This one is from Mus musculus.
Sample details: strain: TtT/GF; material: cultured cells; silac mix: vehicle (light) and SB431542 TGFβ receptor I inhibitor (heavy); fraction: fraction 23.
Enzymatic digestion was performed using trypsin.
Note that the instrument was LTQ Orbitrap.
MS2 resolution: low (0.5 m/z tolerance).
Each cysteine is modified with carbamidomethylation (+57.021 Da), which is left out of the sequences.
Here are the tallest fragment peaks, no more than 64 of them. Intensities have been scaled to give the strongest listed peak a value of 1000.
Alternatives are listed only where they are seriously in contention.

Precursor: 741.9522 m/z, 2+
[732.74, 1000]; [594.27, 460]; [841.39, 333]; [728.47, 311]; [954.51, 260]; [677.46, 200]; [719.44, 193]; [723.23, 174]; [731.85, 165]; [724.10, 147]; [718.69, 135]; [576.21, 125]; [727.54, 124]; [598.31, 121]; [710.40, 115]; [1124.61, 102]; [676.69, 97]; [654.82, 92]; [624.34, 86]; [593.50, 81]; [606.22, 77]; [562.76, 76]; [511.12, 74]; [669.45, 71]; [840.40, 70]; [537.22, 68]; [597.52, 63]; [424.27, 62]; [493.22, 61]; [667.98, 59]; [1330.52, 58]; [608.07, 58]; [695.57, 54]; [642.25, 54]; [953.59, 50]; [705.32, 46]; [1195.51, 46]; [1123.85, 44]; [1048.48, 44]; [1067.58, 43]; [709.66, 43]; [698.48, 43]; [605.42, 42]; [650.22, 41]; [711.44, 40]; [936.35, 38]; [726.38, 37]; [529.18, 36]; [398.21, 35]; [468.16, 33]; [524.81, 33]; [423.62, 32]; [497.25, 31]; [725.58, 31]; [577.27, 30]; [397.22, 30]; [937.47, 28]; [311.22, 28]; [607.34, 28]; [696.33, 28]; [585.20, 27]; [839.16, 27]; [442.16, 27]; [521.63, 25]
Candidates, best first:
1) SSIAGLLLK[Label:13C(6)]PTNEK[Label:13C(6)] - confident
Modified residues: a heavy SILAC label on K9 and a heavy SILAC label on K14
Monoisotopic mass: 1481.8856 Da
Matched intensity: 55%
Bond coverage: 10 of 13
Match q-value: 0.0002
Order taken from the database: T11-K14
Marked peaks: prec-18^2 = 732.74; y5 = 594.27; y7 = 841.39; y6 = 728.47; y8 = 954.51; y5-18 = 576.21; y11^2 = 598.31; y6-18 = 710.40; y10 = 1124.61; y12^2 = 654.82; b7-18 = 624.34; y10^2 = 562.76; b6-18 = 511.12; b7 = 642.25; y9 = 1067.58; y13^2 = 698.48; y6-18 isotope = 711.44; b6 = 529.18; b5-18 = 398.21; y4 = 497.25